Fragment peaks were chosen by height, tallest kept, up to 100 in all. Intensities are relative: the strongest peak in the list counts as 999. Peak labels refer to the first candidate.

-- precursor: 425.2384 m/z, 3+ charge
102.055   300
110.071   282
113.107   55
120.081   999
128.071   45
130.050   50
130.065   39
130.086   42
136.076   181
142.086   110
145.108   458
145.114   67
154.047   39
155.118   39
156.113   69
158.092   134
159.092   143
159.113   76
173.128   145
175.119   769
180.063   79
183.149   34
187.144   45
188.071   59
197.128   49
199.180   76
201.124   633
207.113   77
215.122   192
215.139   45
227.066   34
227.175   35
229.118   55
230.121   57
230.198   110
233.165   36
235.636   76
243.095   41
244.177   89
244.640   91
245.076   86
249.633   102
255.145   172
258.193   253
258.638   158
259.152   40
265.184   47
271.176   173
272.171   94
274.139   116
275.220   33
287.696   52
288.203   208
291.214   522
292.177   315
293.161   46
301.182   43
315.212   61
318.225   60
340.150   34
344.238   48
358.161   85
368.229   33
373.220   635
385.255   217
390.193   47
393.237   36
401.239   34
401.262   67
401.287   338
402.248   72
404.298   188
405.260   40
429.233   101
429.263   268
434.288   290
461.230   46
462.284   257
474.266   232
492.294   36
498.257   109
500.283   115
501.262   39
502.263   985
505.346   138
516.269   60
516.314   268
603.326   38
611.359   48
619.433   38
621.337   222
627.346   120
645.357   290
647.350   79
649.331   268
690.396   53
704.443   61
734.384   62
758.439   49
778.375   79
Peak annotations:
  102.055 immonium E
  110.071 immonium H
  120.081 immonium F
  145.108 intact tag
  158.092 y1-NH3
  175.119 y1
  215.122 b2²⁺
  249.633 b3-H2O²⁺
  258.638 b3²⁺
  271.176 y2-NH3
  288.203 y2
  292.177 b1
  340.150 LED-H2O internal
  358.161 LED internal
  401.239 a2
  401.287 y3
  429.233 b2
  498.257 b3-H2O
  516.269 b3
  516.314 y4
  627.346 y5-H2O
  645.357 y5
  758.439 y6
ID: [iTRAQ4plex]-FHSLEDLIR
Posterior probability: 99%
Modified residues: an iTRAQ 4-plex tag on the N-terminus
Molecular formula: C55[13C]3H92N15[15N]O16
Theoretical neutral mass: 1272.6948 Da
Explained intensity: 38%
Bonds covered: 8 of 8
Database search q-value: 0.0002
From protein: Protein LRATD1 (Lratd1, Q9D650)
Location: 259-267
Neutral mass: 1272.693 Da

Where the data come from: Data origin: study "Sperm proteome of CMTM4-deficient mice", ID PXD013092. This one is from Mus musculus. Recorded for this sample: material: sperm; itraq mix: Cmtm4 knockout and wild type. Digest: trypsin. Instrument: Q Exactive.